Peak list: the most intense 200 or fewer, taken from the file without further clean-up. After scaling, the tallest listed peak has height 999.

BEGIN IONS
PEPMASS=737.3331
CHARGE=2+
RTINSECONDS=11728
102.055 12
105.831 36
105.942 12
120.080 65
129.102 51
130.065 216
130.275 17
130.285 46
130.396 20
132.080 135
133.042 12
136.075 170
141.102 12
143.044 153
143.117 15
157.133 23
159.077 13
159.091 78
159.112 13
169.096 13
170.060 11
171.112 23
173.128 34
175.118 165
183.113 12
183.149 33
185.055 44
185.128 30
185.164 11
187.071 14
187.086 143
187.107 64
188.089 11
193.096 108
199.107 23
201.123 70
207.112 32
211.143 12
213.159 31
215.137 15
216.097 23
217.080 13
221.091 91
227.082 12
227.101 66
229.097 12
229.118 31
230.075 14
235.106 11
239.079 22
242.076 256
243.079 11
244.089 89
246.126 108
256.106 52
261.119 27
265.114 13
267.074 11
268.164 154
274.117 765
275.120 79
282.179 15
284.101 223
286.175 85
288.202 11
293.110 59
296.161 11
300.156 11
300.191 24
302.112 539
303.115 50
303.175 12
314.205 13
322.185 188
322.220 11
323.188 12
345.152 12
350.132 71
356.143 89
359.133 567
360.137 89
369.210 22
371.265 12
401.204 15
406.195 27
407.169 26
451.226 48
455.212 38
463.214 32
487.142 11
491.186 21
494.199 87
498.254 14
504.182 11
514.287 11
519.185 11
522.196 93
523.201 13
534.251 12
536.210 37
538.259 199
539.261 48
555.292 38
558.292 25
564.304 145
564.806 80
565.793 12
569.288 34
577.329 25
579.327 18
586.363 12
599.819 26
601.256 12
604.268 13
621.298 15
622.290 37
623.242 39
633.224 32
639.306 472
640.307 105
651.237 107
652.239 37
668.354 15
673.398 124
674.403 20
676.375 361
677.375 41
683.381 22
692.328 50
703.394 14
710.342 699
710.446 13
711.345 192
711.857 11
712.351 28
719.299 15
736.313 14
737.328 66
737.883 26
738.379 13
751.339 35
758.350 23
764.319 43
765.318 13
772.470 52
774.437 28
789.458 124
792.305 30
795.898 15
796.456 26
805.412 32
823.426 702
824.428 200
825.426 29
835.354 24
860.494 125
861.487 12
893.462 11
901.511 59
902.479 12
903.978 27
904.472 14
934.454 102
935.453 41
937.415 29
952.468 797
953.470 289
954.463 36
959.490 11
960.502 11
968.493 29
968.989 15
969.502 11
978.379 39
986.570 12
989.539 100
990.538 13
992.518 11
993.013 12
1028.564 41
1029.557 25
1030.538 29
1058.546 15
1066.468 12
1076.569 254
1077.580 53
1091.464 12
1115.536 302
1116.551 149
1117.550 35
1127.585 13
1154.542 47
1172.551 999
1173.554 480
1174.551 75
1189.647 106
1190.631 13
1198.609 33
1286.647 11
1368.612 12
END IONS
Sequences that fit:
  DWGYELATSEFR	near certain
PTMs: none
Formula: C67H92N16O22
Monoisotopic mass: 1472.6572 Da
Mass error: -3.8 ppm
Backbone bonds with an ion: 10 of 11
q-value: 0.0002
Neutral mass: 1472.652 Da
Order not fixed by the main ion series: D1-W2
Annotation: y1 175.118, y2 322.185, y3 451.226, y4 538.259, y5 639.306, y6 710.342, y7 823.426, y8 952.468, y9 1115.536, y10 1172.551, b2 302.112, b3 359.133, b4 522.196, b5 651.237, b6 764.319, b7 835.354, y5-H2O 621.298, y6-H2O 692.328, y7-H2O 805.412, y8-H2O 934.454, y10-H2O 1154.542, b2-H2O 284.101, b4-H2O 504.182, b5-H2O 633.224, a2 274.117, a4 494.199, a5 623.242, precursor(2+) 737.328, internal-LA-CO 157.133, internal-LA 185.128, internal-GY-CO 193.096, internal-SE 217.080, internal-GY 221.091, internal-YE-CO 265.114, internal-LAT-H2O 268.164, internal-LAT 286.175, internal-YE 293.110, internal-GYE 350.132, internal-YEL 406.195, internal-WGY 407.169, internal-GYEL 463.214, internal-WGYE 536.210, immonium E 102.055, immonium F 120.080, immonium Y 136.075, immonium W 159.091, a2 isotope 275.120, b2 isotope 303.115, y2 isotope 323.188, b3 isotope 360.137, b4 isotope 523.201, y4 isotope 539.261, y5 isotope 640.307, b5 isotope 652.239, y6 isotope 711.345, y6 2nd isotope 712.351, b6 isotope 765.318, y7 isotope 824.428, y7 2nd isotope 825.426, y8-H2O isotope 935.453, y8 isotope 953.470, y10 isotope 1173.554, y10 2nd isotope 1174.551

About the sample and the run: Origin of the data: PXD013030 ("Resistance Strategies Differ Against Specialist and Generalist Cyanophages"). The sample: organism: Synechococcus; treatment: cyanophage infection. Cleaved with trypsin. Fragmentation was carried out by HCD, with Q Exactive as the instrument.